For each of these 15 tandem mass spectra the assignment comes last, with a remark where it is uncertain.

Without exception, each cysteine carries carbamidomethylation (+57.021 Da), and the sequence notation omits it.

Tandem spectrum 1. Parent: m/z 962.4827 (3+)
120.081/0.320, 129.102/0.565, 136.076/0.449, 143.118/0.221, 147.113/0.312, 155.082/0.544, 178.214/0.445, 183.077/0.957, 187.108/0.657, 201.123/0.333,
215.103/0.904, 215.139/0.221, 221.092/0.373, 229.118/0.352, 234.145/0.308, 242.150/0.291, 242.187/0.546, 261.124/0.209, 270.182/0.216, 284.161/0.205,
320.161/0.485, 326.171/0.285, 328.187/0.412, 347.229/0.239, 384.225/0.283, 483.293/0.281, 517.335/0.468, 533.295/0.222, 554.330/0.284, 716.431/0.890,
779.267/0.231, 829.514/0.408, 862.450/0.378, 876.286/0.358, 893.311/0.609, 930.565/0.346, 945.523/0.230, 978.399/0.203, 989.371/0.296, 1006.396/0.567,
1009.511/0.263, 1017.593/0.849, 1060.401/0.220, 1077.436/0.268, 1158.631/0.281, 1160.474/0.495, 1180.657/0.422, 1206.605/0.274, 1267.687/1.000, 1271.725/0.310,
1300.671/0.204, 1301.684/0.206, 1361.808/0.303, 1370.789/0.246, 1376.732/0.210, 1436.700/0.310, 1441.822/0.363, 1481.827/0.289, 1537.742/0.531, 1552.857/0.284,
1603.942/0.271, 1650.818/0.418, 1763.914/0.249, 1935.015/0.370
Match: DVIPYCEDNNIATISYSTIAQGLLSK (0.99)
Theoretical neutral mass: 2884.4164 Da; Measured neutral mass: 2884.426 Da; Order not fixed by the main ion series: D1-V2, P4-I11, T13-I14, A20-Q21, G22-L23
Ions assigned:
147.113 → y1
234.145 → y2
347.229 → y3
517.335 → y5
716.431 → y7
829.514 → y8
930.565 → y9
1017.593 → y10
1180.657 → y11
1267.687 → y12
1481.827 → y14
1552.857 → y15
215.103 → b2
328.187 → b3
129.102 → y1-H2O
187.108 → a2
779.267 → int. PYCEDN
136.076 → imm Y

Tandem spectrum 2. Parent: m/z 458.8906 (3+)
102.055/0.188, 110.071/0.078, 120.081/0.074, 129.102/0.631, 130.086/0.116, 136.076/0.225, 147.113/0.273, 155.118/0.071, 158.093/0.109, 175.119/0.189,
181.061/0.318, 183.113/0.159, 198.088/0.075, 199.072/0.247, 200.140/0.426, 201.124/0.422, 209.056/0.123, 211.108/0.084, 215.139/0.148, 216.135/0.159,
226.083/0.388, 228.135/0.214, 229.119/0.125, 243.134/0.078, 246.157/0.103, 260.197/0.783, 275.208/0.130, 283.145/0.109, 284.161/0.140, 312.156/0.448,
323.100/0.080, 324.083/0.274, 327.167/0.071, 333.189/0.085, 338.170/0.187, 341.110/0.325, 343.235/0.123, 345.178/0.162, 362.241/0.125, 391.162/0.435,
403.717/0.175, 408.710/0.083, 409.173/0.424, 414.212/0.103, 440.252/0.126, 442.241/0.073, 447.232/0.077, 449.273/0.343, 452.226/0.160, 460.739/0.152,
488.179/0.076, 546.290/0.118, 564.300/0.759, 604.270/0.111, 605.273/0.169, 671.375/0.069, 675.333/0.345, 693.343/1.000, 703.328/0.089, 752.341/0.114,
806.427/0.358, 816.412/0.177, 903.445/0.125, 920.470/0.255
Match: [-18.0106]-ENDLNLEDSSKK at M+1 (0.99)
Theoretical neutral mass: 1372.6470 Da; Measured neutral mass: 1373.650 Da (M+1 peak); Order not fixed by the main ion series: E1-N2
Ions assigned:
147.113 → y1
275.208 → y2
362.241 → y3
449.273 → y4
564.300 → y5
693.343 → y6
806.427 → y7
403.717 → y7^2
920.470 → y8
460.739 → y8^2
226.083 → b2
341.110 → b3
129.102 → y1-H2O
130.086 → y1-NH3
216.135 → y4-H2O^2
546.290 → y5-H2O
675.333 → y6-H2O
338.170 → y6-H2O^2
903.445 → y8-NH3
452.226 → y8-NH3^2
209.056 → b2-NH3
323.100 → b3-H2O
324.083 → b3-NH3
605.273 → b11-H2O^2
198.088 → a2
200.140 → int. LN-CO
201.124 → int. DL-CO
215.139 → int. LE-CO
228.135 → int. LN
229.119 → int. DL
243.134 → int. LE
102.055 → imm E

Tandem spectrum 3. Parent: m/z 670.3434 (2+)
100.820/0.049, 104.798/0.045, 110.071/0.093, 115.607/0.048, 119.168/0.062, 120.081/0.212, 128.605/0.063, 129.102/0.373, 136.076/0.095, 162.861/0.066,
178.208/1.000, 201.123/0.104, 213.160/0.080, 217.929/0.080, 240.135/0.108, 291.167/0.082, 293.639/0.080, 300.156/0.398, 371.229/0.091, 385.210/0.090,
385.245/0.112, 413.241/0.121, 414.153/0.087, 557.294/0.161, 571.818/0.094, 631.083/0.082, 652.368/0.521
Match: unidentified
Measured neutral mass: 1338.672 Da

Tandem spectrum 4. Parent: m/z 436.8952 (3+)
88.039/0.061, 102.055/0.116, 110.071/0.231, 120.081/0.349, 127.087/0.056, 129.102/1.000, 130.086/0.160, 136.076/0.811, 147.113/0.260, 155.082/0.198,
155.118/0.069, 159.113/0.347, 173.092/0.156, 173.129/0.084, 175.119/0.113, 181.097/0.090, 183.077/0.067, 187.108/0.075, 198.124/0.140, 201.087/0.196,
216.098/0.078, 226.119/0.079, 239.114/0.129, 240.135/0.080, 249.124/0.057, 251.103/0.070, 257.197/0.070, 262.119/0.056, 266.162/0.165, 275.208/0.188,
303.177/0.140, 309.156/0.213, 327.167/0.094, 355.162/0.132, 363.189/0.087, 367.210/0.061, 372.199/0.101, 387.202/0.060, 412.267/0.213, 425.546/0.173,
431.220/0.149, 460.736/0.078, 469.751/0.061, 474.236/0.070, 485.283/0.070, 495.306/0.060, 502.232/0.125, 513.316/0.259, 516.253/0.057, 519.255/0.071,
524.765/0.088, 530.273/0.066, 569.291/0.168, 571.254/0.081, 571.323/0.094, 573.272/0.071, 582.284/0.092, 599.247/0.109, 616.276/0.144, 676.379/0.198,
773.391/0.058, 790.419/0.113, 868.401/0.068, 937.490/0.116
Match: unidentified
Measured neutral mass: 1307.664 Da

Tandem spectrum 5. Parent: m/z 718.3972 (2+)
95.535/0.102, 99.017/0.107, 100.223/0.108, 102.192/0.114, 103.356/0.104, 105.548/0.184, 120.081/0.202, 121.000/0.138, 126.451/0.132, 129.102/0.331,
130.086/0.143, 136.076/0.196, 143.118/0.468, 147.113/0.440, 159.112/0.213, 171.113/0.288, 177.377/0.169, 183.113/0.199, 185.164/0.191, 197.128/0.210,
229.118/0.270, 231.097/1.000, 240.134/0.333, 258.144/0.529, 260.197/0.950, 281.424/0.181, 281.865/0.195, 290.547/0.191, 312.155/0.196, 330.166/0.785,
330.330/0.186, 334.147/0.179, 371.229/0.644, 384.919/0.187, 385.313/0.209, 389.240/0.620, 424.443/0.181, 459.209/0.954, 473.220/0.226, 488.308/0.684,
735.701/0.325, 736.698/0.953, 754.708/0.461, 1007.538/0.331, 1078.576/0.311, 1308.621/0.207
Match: [+42.0106]-KSIEYWVN[+0.9840]ILK (0.98)
Theoretical neutral mass: 1434.7759 Da; Measured neutral mass: 1434.780 Da; Order not fixed by the main ion series: E4-V7, N8-I9
Ions assigned:
147.113 → y1
260.197 → y2
488.308 → y4
171.113 → b1
258.144 → b2
371.229 → b3
129.102 → y1-H2O
130.086 → y1-NH3
240.134 → b2-H2O
143.118 → a1
312.155 → int. SIE-H2O
330.166 → int. SIE
136.076 → imm Y

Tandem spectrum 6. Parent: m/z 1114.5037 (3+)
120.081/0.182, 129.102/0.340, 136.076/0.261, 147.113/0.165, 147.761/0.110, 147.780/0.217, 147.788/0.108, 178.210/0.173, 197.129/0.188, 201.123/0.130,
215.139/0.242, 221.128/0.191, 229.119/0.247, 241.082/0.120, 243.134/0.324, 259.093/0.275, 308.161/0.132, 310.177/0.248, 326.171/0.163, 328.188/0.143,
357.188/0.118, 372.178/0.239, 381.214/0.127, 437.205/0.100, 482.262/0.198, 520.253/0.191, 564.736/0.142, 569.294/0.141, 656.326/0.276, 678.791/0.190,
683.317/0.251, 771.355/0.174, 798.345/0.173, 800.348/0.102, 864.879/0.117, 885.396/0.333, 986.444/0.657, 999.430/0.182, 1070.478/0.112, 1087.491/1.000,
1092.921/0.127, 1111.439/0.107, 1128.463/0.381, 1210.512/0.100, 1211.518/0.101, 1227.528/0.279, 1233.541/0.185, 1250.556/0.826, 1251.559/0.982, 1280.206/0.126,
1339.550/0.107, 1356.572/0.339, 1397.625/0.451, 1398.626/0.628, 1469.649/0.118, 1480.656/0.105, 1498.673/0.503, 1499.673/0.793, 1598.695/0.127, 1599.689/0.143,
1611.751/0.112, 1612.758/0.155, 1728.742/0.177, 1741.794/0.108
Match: none found
Measured neutral mass: 3340.489 Da

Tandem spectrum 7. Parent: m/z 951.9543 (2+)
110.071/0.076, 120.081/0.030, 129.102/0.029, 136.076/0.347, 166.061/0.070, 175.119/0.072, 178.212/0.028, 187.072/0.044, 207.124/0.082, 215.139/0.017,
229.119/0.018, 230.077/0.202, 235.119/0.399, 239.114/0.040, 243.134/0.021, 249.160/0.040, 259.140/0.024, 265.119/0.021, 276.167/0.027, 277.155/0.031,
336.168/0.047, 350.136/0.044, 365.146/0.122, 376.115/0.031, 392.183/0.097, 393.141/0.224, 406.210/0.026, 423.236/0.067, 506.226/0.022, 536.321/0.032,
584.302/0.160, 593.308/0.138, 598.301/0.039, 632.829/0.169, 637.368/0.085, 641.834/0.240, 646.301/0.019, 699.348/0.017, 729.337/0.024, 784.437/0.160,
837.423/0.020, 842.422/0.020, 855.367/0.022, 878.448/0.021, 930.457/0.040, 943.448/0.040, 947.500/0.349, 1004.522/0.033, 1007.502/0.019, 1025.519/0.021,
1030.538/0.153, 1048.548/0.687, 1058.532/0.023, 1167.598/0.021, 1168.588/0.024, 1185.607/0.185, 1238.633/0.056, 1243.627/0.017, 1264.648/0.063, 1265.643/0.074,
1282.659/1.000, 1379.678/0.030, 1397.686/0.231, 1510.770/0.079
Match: [+42.0106]-GEYLDPHTYFTIFTR at M+1 (0.99)
Theoretical neutral mass: 1900.8996 Da; Measured neutral mass: 1901.894 Da (M+1 peak); Order not fixed by the main ion series: G1-E2
Ions assigned:
175.119 → y1
276.167 → y2
423.236 → y3
536.321 → y4
637.368 → y5
784.437 → y6
947.500 → y7
1048.548 → y8
1185.607 → y9
593.308 → y9^2
1282.659 → y10
641.834 → y10^2
1397.686 → y11
699.348 → y11^2
1510.770 → y12
837.423 → y13^2
259.140 → y2-NH3
406.210 → y3-NH3
1030.538 → y8-H2O
1167.598 → y9-H2O
1168.588 → y9-NH3
584.302 → y9-H2O^2
1264.648 → y10-H2O
1265.643 → y10-NH3
632.829 → y10-H2O^2
1379.678 → y11-H2O
207.124 → int. PH-CO
215.139 → int. TI
229.119 → int. LD
235.119 → int. PH
239.114 → int. HT
249.160 → int. YL-CO
265.119 → int. TY
277.155 → int. YL
336.168 → int. PHT
392.183 → int. YLD
646.301 → int. PHTYF
110.071 → imm H
120.081 → imm F
136.076 → imm Y

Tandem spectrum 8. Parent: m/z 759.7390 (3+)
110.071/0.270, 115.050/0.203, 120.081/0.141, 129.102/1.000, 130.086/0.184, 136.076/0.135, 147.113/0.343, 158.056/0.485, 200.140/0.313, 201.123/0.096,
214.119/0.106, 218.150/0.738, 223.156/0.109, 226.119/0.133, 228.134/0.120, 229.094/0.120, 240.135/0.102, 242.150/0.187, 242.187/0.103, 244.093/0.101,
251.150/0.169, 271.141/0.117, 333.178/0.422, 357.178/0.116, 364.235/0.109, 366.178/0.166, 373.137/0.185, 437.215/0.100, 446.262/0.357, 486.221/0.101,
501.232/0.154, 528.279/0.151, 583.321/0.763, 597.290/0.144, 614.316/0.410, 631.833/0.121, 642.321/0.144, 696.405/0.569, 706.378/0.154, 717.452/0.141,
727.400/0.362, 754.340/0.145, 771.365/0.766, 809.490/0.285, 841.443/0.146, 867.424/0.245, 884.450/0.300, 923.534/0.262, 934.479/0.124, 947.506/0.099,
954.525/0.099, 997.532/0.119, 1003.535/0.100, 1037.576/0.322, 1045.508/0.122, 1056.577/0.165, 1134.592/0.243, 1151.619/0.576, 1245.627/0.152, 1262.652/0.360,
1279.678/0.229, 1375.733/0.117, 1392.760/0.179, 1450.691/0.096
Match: unidentified
Measured neutral mass: 2276.195 Da

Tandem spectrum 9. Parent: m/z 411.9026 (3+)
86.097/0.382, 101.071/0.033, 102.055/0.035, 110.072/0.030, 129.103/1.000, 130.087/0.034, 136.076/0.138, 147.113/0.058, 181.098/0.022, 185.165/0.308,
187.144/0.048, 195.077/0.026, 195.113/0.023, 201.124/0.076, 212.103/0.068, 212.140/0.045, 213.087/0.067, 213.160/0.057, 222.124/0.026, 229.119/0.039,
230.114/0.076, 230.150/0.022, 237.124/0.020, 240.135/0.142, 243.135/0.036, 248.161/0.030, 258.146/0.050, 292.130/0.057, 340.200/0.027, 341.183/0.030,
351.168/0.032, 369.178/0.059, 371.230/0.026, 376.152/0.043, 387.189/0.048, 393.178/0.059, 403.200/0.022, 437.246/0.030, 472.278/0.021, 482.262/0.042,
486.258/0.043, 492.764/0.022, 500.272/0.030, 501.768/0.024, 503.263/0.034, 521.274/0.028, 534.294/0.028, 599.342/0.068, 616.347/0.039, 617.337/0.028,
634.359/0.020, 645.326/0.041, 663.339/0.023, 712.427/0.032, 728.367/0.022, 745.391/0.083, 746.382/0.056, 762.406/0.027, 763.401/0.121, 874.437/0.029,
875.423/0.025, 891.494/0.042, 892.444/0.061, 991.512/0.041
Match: no confident match
Measured neutral mass: 1232.686 Da

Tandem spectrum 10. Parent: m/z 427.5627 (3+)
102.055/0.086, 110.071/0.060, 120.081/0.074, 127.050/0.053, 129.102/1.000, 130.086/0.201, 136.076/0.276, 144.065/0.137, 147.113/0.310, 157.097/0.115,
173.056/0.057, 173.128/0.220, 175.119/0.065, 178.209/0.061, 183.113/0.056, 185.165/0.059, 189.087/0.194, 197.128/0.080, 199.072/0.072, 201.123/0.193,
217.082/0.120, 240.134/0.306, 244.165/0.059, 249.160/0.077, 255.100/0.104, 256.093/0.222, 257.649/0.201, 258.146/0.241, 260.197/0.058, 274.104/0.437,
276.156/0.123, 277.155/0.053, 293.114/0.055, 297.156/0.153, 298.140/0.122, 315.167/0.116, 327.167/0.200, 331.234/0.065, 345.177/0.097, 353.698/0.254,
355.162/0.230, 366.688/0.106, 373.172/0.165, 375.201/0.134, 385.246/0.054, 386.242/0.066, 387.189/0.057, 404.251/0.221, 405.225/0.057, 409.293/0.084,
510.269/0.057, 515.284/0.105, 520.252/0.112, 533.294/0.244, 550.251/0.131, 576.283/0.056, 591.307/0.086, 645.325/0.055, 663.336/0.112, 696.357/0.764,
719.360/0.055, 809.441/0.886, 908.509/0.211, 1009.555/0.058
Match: LSGN[+0.9840]VSWYILK (0.85)
Theoretical neutral mass: 1279.6812 Da; Measured neutral mass: 1279.666 Da; Order not fixed by the main ion series: L1-S2, S6-I9
Ions assigned:
147.113 → y1
260.197 → y2
809.441 → y6
405.225 → y6^2
908.509 → y7
201.123 → b2
258.146 → b3
373.172 → b4
129.102 → y1-H2O
130.086 → y1-NH3
183.113 → b2-H2O
240.134 → b3-H2O
355.162 → b4-H2O
173.128 → a2
345.177 → a4
136.076 → imm Y

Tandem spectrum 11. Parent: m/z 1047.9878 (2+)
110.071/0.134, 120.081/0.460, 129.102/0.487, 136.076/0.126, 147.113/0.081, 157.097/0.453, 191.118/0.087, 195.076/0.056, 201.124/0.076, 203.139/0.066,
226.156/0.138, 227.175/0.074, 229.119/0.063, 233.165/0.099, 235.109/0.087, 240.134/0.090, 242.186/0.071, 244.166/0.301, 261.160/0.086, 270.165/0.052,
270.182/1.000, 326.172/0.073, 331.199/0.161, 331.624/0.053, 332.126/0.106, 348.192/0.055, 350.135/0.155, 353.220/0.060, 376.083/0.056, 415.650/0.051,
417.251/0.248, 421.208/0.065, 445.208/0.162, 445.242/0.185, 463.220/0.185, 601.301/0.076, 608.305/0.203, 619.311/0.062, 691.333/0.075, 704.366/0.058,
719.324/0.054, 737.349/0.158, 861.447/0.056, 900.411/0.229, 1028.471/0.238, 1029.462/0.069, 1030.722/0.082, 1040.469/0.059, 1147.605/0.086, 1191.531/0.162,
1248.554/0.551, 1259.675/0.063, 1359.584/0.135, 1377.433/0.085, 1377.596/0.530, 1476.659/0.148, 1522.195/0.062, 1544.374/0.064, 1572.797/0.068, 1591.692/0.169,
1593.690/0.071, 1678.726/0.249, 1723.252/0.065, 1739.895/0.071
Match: [+42.0106]-LLFSDVEGYQYEYNSPK at M+1 (0.99)
Theoretical neutral mass: 2092.9630 Da; Measured neutral mass: 2093.961 Da (M+1 peak); Order not fixed by the main ion series: L1-F3
Ions assigned:
147.113 → y1
244.166 → y2
331.199 → y3
445.242 → y4
608.305 → y5
737.349 → y6
900.411 → y7
1028.471 → y8
1191.531 → y9
1248.554 → y10
1377.596 → y11
1476.659 → y12
1591.692 → y13
1678.726 → y14
129.102 → y1-H2O
226.156 → y2-H2O
1359.584 → y11-H2O
201.124 → int. VE-CO
229.119 → int. VE
233.165 → int. LF-CO
235.109 → int. FS
261.160 → int. LF
332.126 → int. FSD-H2O
348.192 → int. LFS
350.135 → int. FSD
463.220 → int. LFSD
120.081 → imm F
136.076 → imm Y
1029.462 → y8 13C

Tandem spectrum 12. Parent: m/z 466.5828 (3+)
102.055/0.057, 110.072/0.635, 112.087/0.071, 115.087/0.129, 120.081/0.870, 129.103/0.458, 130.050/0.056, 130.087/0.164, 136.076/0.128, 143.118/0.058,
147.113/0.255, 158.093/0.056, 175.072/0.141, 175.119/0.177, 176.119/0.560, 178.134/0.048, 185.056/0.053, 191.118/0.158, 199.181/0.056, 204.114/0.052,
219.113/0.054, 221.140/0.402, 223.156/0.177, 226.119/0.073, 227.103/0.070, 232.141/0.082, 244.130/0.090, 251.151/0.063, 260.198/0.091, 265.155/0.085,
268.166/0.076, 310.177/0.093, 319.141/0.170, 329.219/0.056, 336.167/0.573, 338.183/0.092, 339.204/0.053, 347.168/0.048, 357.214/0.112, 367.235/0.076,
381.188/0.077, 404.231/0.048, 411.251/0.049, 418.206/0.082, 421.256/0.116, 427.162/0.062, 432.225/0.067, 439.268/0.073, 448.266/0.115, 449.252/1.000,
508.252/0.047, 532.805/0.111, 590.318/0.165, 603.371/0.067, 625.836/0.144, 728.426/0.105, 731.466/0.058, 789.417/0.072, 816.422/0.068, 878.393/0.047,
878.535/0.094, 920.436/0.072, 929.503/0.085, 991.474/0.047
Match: FAN[+0.9840]GEFKTEILK (0.99)
Theoretical neutral mass: 1396.7238 Da; Measured neutral mass: 1396.727 Da; Order not fixed by the main ion series: G4-E5, T8-I10
Ions assigned:
147.113 → y1
260.198 → y2
603.371 → y5
731.466 → y6
878.535 → y7
532.805 → y9^2
590.318 → y10^2
625.836 → y11^2
219.113 → b2
129.103 → y1-H2O
130.087 → y1-NH3
191.118 → a2
102.055 → imm E
120.081 → imm F

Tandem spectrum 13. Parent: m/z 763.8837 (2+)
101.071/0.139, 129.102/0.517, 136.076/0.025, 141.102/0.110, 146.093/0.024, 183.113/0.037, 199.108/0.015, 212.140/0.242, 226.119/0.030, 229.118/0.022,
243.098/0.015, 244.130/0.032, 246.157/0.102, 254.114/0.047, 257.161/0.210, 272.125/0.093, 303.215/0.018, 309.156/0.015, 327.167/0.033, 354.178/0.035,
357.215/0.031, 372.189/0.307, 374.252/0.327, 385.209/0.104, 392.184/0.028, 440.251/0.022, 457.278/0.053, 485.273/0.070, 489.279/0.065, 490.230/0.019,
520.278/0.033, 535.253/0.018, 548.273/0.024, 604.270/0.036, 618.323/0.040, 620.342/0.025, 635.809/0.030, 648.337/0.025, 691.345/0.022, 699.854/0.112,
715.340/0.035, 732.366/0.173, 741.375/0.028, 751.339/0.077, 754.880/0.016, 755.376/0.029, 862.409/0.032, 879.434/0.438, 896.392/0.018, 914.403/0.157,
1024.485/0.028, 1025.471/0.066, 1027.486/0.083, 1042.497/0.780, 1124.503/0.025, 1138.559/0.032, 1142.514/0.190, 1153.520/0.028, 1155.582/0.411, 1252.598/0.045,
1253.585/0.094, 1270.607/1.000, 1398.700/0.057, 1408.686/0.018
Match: unassigned
Measured neutral mass: 1525.753 Da

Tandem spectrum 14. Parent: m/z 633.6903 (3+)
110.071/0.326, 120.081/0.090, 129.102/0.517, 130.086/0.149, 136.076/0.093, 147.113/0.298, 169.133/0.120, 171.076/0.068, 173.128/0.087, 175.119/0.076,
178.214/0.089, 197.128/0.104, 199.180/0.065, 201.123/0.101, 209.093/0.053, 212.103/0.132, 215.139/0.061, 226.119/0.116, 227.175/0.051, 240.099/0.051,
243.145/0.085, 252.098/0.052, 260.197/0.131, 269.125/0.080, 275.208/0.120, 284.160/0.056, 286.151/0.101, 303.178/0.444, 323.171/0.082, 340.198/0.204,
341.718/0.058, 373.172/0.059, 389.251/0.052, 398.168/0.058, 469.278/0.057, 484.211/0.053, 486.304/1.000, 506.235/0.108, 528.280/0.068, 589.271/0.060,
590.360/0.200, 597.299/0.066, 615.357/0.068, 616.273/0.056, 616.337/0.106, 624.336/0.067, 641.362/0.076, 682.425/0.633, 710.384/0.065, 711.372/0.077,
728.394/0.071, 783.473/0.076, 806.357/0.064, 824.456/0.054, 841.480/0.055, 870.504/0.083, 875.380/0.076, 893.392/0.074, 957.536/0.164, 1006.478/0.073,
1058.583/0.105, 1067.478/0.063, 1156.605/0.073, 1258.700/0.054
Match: [+42.0106]-N[+0.9840]KELLSLTSSTPVPNKK (0.99)
Theoretical neutral mass: 1898.0361 Da; Measured neutral mass: 1898.049 Da; Order not fixed by the main ion series: N1-L5, S6-L7, P12-V13
Ions assigned:
147.113 → y1
275.208 → y2
389.251 → y3
486.304 → y4
682.425 → y6
341.718 → y6^2
783.473 → y7
870.504 → y8
957.536 → y9
1058.583 → y10
1258.700 → y12
129.102 → y1-H2O
130.086 → y1-NH3
469.278 → y4-NH3
169.133 → int. PV-CO
173.128 → int. LS-CO
197.128 → int. PV
199.180 → int. LL-CO
201.123 → int. LS
212.103 → int. PN
215.139 → int. LT
227.175 → int. LL
243.145 → int. NK
340.198 → int. PNK
373.172 → int. SSTP

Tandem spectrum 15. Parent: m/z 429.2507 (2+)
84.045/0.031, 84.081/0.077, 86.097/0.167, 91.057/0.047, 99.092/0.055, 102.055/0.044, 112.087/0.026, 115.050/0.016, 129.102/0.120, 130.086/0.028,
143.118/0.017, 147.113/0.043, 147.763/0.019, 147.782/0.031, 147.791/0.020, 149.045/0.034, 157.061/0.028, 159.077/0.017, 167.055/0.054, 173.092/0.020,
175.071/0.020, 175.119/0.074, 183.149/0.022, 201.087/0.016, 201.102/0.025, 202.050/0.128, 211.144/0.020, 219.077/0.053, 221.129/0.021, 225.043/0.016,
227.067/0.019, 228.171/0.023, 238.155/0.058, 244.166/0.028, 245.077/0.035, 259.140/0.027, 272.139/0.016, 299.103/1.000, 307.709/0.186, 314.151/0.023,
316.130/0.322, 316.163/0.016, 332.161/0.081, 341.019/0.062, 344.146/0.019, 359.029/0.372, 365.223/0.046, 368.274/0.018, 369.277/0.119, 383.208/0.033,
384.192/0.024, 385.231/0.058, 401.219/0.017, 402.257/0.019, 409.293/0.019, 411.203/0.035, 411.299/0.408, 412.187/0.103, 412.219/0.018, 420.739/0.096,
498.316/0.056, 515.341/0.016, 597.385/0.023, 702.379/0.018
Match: unidentified
Measured neutral mass: 856.487 Da

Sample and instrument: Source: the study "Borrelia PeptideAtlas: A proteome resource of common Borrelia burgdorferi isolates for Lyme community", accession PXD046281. Organism of origin: Borreliella burgdorferi. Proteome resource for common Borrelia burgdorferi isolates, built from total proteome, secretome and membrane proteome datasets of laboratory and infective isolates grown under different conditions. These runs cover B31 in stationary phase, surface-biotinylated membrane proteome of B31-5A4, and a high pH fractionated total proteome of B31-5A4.